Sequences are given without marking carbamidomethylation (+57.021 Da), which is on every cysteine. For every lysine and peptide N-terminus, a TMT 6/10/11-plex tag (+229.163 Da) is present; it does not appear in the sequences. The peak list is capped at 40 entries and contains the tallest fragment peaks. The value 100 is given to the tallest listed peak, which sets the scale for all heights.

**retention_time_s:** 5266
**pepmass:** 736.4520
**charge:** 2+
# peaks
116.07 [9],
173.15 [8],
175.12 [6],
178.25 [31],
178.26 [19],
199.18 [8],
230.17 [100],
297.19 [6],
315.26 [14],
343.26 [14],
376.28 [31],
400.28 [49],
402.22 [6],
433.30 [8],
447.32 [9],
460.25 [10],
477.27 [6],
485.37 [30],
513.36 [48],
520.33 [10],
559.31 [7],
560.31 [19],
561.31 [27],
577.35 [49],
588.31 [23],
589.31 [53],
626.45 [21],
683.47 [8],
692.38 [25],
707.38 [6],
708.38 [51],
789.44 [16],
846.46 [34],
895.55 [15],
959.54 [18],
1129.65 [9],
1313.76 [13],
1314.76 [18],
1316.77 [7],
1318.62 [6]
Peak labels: 230.17 -> whole tag, 315.26 -> a(1), 343.26 -> b(1), 376.28 -> y(1), 400.28 -> b(2), 433.30 -> y(2), 485.37 -> a(3), 513.36 -> b(3), 520.33 -> y(3), 577.35 -> y(4), 626.45 -> b(4), 683.47 -> b(5), 692.38 -> y(5), 789.44 -> y(6), 846.46 -> y(7), 895.55 -> b(7), 959.54 -> y(8), 1129.65 -> y(10)
Sequence: IGIIGPN(deam)GSGK
Certainty: 0.99
Formula: C60[13C]8H116N14[15N]2O19 | Precursor mass error: +5.6 ppm | Matched intensity: 59% | Protein match: ABC transporter related (Dhaf_3220, B8G1I7) | Precursor neutral mass: 1470.889 Da | Order not shown by the fragments: none

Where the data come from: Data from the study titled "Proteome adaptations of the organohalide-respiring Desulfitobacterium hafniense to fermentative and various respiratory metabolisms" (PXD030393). In terms of species, the sample is from Desulfitobacterium hafniense DCB-2. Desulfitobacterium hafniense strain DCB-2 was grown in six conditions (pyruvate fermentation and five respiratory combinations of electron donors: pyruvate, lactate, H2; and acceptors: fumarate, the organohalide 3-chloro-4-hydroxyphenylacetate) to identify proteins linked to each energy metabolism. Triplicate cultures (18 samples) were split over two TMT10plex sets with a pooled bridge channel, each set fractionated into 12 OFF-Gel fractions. Sample conditions: strain: DCB-2; material: cells; extract: OFF-Gel peptide fraction; fraction: 06. Protein digestion was performed with trypsin. Instrument: Orbitrap Fusion Lumos; fragmentation: HCD.